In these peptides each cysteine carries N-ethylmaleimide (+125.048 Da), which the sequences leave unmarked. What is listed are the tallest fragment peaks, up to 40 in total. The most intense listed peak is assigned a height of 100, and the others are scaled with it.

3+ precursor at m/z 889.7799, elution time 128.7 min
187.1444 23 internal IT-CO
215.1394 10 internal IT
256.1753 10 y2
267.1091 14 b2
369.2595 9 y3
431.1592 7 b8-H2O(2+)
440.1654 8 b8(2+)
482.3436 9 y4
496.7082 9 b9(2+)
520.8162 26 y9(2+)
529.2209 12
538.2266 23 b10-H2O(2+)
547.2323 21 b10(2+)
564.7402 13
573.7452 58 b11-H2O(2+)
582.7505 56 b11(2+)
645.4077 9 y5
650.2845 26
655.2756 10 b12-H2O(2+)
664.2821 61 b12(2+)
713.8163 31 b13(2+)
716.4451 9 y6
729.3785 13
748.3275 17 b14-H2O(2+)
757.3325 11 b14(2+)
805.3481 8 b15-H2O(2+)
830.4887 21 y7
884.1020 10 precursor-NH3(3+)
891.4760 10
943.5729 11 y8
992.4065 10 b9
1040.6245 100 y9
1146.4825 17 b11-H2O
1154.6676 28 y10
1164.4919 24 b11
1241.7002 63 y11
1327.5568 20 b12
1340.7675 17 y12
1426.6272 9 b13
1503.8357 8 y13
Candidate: EHSDASHDITAYVSNPINAYLLTK(+8) - 98%
Modifications: a heavy SILAC label on K24
Elemental formula: C111[13C]6H179N29[15N]2O40
Monoisotopic mass: 2666.3068 Da
Precursor mass error: +4.2 ppm
From protein: procollagen-proline 4-dioxygenase (PH4alphaEFB, Q9VA69)
Location: 70-93
Species: Drosophila melanogaster
Residues the ladder does not order: E1-H2, S3-D8, T23-K24

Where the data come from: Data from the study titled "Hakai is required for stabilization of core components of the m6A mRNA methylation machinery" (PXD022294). Source organism: Drosophila melanogaster. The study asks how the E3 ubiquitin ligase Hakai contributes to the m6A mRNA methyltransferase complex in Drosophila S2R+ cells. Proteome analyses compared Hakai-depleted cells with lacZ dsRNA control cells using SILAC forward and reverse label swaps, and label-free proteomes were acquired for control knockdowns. Sample conditions: strain: S2R+; material: cells; silac mix: Hakai knockdown (heavy) vs lacZ control knockdown (light), forward. Proteins were subjected to digestion with trypsin. MS2 spectra: HCD, acquired on Q Exactive Plus.